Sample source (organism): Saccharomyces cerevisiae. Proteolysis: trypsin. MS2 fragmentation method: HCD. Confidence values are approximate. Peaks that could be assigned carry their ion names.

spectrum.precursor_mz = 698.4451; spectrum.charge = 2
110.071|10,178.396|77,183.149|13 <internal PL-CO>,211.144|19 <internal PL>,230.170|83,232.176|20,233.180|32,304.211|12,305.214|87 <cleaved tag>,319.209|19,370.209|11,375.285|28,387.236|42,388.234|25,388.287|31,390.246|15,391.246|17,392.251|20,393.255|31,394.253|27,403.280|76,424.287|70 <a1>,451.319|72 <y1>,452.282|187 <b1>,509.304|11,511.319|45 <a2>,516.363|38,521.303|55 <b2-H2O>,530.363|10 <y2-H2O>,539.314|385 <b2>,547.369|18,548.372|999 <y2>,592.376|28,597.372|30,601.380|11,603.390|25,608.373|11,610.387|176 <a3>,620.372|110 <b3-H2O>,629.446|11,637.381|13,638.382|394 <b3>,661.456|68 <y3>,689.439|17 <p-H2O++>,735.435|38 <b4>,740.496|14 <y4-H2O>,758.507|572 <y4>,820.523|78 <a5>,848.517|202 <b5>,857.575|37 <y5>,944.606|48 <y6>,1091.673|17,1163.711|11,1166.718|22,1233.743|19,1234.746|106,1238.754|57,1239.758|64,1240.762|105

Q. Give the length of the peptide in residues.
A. 7 amino acid residues.

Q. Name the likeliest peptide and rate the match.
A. (tmtpro)-FSVPLPK(tmtpro)
Posterior probability: 99%
Lower-ranked matches: none in contention

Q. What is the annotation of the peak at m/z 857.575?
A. m/z 857.575, ion y5, the last 5 residues (VPLPK), charge 1+.